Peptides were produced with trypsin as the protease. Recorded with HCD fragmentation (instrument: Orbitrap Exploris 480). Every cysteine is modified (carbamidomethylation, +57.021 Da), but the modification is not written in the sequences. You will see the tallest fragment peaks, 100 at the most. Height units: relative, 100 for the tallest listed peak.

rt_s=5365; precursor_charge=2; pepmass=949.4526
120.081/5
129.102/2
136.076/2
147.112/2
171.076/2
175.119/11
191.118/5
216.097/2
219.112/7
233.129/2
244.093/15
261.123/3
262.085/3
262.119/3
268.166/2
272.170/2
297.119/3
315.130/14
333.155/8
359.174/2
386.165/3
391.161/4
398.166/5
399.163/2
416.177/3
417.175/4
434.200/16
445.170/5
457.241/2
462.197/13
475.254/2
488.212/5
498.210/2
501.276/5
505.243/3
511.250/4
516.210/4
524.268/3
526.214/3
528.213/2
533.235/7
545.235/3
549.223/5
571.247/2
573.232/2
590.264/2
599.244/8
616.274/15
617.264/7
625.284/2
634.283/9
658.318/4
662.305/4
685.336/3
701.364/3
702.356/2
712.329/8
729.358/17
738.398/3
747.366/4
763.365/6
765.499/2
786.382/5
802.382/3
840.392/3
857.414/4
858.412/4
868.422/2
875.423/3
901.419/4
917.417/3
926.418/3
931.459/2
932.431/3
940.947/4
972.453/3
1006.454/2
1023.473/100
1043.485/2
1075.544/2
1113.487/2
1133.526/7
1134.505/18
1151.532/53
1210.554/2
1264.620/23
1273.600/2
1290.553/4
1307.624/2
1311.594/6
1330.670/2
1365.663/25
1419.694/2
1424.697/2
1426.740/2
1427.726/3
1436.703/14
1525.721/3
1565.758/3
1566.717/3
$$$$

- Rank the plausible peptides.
  AFNEATIQPYTLDSGDR
Estimated confidence: 99%
Other contenders: none

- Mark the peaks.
  120.081 immonium F
136.076 immonium Y
175.119 y1
191.118 a2
216.097 int. NE-CO
219.112 b2
233.129 int. PY-CO
244.093 int. NE
261.123 int. PY
262.119 int. FN
297.119 int. NEA-H2O
315.130 int. NEA
333.155 b3
391.161 int. FNE
416.177 int. NEAT
417.175 y4-NH3
434.200 y4
445.170 b4-NH3
462.197 b4
475.254 int. PYTL
505.243 a5
516.210 b5-NH3
533.235 b5
549.223 y5
616.274 b6-H2O
634.283 b6
662.305 y6
729.358 b7-H2O
747.366 b7
763.365 y7
840.392 y15(2+)
857.414 b8-H2O
858.412 b8-H2O 13C
875.423 b8
926.418 y8
1006.454 y9-NH3
1023.473 y9
1133.526 y10-H2O
1134.505 y10-NH3
1151.532 y10
1264.620 y11
1365.663 y12
1436.703 y13
1565.758 y14

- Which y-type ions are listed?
  y1, y4, y5, y6, y7, y8, y9, y10, y11, y12, y13, y14 and y15.

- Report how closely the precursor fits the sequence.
  Calculated m/z: 949.4500; error: +2.8 ppm.

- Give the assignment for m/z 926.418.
  At m/z 926.418 the ion is y8, which denotes the last 8 residues (YTLDSGDR), charge 1+.